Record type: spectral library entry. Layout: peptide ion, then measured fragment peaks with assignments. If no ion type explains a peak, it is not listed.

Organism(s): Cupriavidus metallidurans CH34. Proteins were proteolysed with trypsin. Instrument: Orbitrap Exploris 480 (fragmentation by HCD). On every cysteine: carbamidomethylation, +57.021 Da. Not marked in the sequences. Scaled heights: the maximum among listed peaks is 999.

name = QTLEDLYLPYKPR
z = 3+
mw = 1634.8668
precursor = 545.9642
175.119, 165 "y1" / 213.087, 54 "b2-NH3" / 230.114, 51 "b2" / 255.146, 57 "y2-NH3" /
272.171, 108 "y2" / 330.695, 253 "y5²⁺" / 358.161, 125 "internal-LED" / 387.238, 56 "y6²⁺" /
392.182, 66 "internal-DLY" / 400.268, 79 "y3" / 563.331, 149 "y4" / 569.256, 157 "b5-H2O" /
643.358, 55 "y5-NH3" / 660.382, 999 "y5" / 682.341, 178 "b6-H2O" / 773.469, 174 "y6" /
845.402, 102 "b7-H2O" / 936.538, 95 "y7"
Chance of being right: 99%

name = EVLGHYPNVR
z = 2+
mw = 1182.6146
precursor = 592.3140
136.075, 732 "imm. Y" / 175.119, 778 "y1" / 201.123, 935 "a2" / 211.107, 108 "b2-H2O" /
229.118, 381 "b2" / 308.170, 210 "internal-LGH" / 393.204, 350 "y6²⁺" / 421.717, 198 "y7²⁺" /
468.258, 157 "y4-NH3" / 478.259, 284 "y8²⁺" / 485.283, 999 "y4" / 518.274, 105 "b5-H2O" /
583.308, 126 "precursor-H2O²⁺" / 648.345, 880 "y5" / 785.404, 275 "y6" / 842.427, 776 "y7" /
955.514, 363 "y8"
Chance of being right: 99%

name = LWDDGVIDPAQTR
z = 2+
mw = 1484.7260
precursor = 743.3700
159.091, 117 "imm. W" / 175.119, 469 "y1" / 272.175, 169 "a2" / 300.169, 98 "b2" /
387.149, 109 "internal-DDGV" / 572.313, 999 "y5" / 670.321, 120 "y6-NH3" / 687.347, 139 "y6" /
800.417, 252 "y7" / 956.518, 397 "y9" / 993.468, 457 "b9-H2O" / 1071.544, 123 "y10" /
1186.575, 325 "y11"
Chance of being right: 99%

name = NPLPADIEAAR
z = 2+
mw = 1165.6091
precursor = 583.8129
141.102, 48 "internal-PA-CO" / 143.082, 46 "internal-AA" / 169.097, 71 "internal-PA" / 175.119, 157 "y1" /
195.076, 99 "b2-NH3" / 212.102, 185 "b2" / 284.124, 43 "internal-PAD" / 307.177, 55 "b3-H2O" /
308.159, 270 "b3-NH3" / 317.193, 63 "y3" / 325.187, 174 "b3" / 421.724, 114 "y8²⁺" /
559.319, 125 "y5" / 674.342, 73 "y6" / 745.388, 102 "y7" / 842.435, 999 "y8" /
955.523, 50 "y9"
Chance of being right: 99%